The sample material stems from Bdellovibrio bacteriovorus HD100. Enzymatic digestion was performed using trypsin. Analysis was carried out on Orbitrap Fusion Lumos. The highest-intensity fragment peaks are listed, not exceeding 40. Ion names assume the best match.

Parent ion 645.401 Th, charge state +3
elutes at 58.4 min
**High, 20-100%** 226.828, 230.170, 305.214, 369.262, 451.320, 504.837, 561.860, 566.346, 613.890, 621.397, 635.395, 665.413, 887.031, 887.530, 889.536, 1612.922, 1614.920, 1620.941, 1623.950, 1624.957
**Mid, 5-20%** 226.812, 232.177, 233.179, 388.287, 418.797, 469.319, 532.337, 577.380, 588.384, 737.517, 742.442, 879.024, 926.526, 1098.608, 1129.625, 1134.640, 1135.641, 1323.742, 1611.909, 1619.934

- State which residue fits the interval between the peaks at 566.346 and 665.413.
  The interval measures 99.067 and matches valine (V), residue mass 99.068.

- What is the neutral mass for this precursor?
  Result 1933.181 Da; calc: (m/z − 1.00728) × 3.

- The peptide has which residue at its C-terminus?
  K, lysine.

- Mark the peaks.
  305.214: cleaved tag; 369.262: b1^2; 418.797: b2^2; 451.320: y1; 469.319: b3^2; 504.837: b4^2; 561.860: b5^2; 566.346: y2; 635.395: b6^2; 665.413: y3; 737.517: b1; 742.442: b8^2; 926.526: y5; 1098.608: y7

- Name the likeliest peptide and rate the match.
  (+304.21)-K(+304.21)VTANFVDK(+304.21)
P(correct): 99%
Other candidates: n/a

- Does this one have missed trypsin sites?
  missed=1; after K1.

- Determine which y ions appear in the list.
  y1, y2, y3, y5 and y7.

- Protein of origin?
  AMP nucleosidase (amn, Q6MNL5), residues 224 to 232.